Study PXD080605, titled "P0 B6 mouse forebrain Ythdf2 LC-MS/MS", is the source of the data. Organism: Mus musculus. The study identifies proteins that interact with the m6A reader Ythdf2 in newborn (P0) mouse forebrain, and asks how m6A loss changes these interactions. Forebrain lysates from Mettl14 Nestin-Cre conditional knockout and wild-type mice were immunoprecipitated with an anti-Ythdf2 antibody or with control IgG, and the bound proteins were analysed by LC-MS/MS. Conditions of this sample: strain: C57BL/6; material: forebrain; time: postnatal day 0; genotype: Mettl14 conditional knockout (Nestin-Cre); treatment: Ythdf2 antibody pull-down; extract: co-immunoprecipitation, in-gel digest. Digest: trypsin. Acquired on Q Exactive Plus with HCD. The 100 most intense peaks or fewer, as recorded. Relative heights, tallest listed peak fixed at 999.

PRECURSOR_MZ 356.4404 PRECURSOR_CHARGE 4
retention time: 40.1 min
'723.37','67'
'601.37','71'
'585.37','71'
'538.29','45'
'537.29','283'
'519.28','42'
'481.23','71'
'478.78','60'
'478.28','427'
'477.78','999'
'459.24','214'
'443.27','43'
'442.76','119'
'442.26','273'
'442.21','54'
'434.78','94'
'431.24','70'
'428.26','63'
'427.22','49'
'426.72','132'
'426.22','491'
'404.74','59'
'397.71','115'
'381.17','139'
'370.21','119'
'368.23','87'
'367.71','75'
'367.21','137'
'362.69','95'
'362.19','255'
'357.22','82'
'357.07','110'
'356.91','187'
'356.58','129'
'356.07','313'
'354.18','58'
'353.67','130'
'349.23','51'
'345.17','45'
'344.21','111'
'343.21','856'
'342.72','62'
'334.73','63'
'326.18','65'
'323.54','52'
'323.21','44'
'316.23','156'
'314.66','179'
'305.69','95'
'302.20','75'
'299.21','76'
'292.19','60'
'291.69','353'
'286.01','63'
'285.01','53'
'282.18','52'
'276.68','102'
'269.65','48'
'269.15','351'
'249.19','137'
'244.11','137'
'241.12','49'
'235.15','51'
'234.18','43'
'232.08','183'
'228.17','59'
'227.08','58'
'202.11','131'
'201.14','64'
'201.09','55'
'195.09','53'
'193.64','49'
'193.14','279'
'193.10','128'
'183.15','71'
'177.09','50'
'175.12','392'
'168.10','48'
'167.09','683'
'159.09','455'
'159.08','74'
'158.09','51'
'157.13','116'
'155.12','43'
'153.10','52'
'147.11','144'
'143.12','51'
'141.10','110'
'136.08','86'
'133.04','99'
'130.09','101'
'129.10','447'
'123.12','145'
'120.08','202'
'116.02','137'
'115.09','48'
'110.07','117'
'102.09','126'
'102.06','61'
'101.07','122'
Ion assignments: 343.21 y3, 426.22 y7(2+), 159.09 imm(W), 175.12 y1, 269.15 y4(2+), 537.29 y4, 362.19 y5(2+), 459.24 b4, 426.72 y7(2+) 13C, 353.67 y5-17(2+), 110.07 imm(H), 397.71 y6(2+), 344.21 y3 13C, 141.10 b3-18(2+), 133.04 imm(C(cam)), 362.69 y5(2+) 13C, 299.21 b3, 431.24 a4, 723.37 y5, 326.18 y3-17, 228.17 b2, 354.18 y5-17(2+) 13C, 442.21 b4-17, 282.18 b3-17, 158.09 y1-17, 427.22 y7(2+) 13C2, 269.65 y4(2+) 13C, 538.29 y4 13C, 519.28 y4-18
Possible identities: {"KVAC(cam)IGAWH(cam)PAR": "good"}
Modified residues: carbamidomethylation on C4 and carbamidomethylation on H9
Error: -1.8 ppm
Intensity explained: 34%
Backbone bonds with an ion: 9 of 11
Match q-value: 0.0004
Precursor neutral mass: 1421.732 Da
Stretches of unproven order: K1-V2, P10-A11